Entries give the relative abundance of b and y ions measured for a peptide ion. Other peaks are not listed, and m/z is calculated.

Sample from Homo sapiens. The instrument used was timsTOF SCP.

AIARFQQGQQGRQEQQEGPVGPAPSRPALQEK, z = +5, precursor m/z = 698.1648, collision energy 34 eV
```text
276.155   0.15 (y2),
344.200   0.57 (b6++),
404.214   0.44 (y3),
436.741   0.71 (b8++),
500.770   0.29 (b9++),
513.291   0.50 (y9++),
517.298   0.38 (y4),
548.809   0.64 (y10++),
559.335   0.36 (b5),
564.799   0.38 (b10++),
597.336   1.00 (y11++),
625.846   0.76 (y12++),
671.360   0.03 (b12++),
675.380   0.29 (y13++),
685.388   0.18 (y6),
687.394   0.22 (b6),
723.907   0.34 (y14++),
735.390   0.40 (b13++),
752.418   0.48 (y15++),
799.911   0.47 (b14++),
815.452   0.37 (b7),
816.939   0.44 (y16++),
863.940   0.32 (b15++),
872.474   0.39 (b8),
880.968   0.44 (y17++),
927.970   0.28 (b16++),
928.521   0.28 (y8),
992.491   0.34 (b17++),
1000.532   0.26 (b9),
1009.519   0.38 (y19++),
1021.002   0.27 (b18++),
1025.574   0.16 (y9),
1119.062   0.29 (b20++),
1193.664   0.18 (y11),
1250.685   0.20 (y12)
```

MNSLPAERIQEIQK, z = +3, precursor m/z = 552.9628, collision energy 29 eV
```text
246.091   0.32 (b2),
275.171   0.33 (y2),
333.123   0.44 (b3),
388.255   0.54 (y3),
517.298   0.19 (y4),
522.296   0.53 (y8++),
557.814   0.39 (y9++),
606.341   1.00 (y10++),
635.316   0.47 (b11++),
645.357   0.28 (y5),
662.883   0.80 (y11++),
706.399   0.71 (y12++),
755.888   0.04 (b13++),
763.420   0.56 (y13++),
914.542   0.34 (y7),
1043.584   0.35 (y8),
1211.674   0.09 (y10)
```

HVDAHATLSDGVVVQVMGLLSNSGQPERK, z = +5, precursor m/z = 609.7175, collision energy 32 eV
```text
401.214   0.84 (y7++),
458.236   0.52 (y8++),
524.246   0.60 (b10++),
552.757   1.00 (b11++),
558.294   0.51 (y10++),
602.291   0.91 (b12++),
651.826   0.06 (b13++),
714.389   0.50 (y6),
801.421   0.53 (y7),
814.923   0.82 (b16++),
915.464   0.35 (y8),
1002.496   0.42 (y9),
1104.507   0.47 (b11)
```

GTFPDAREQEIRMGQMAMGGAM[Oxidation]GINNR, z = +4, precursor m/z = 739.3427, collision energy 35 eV
```text
175.119   0.06 (y1),
289.162   0.66 (y2),
360.677   0.85 (y6++),
396.195   0.74 (y7++),
403.198   0.64 (b4),
403.205   0.94 (y3),
424.706   0.92 (y8++),
453.217   0.78 (y9++),
516.289   0.36 (y4),
518.737   0.68 (y10++),
554.255   0.30 (y11++),
573.310   0.64 (y5),
720.346   0.78 (y6),
791.383   0.72 (y7),
848.404   0.60 (y8),
858.910   0.36 (b15++),
874.405   0.38 (b8),
905.426   0.24 (y9),
924.430   1.00 (b16++),
959.949   0.75 (b17++),
1036.466   0.45 (y10),
1053.979   0.30 (b19++),
1082.490   0.60 (b20++),
1105.500   0.72 (y20++),
1107.503   0.52 (y11),
1118.009   0.57 (b21++),
1333.601   0.41 (b25++)
```

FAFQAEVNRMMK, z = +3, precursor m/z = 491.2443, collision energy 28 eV
```text
278.153   0.47 (y2),
366.181   0.52 (b3),
454.228   0.48 (y7++),
489.747   1.00 (y8++),
553.776   0.65 (y9++),
565.277   0.32 (b5),
565.295   0.41 (y4),
627.310   0.83 (y10++),
662.829   0.50 (y11++),
679.338   0.36 (y5),
778.406   0.60 (y6),
907.431   0.43 (b8),
907.449   0.35 (y7),
978.486   0.44 (y8),
1106.545   0.44 (y9)
```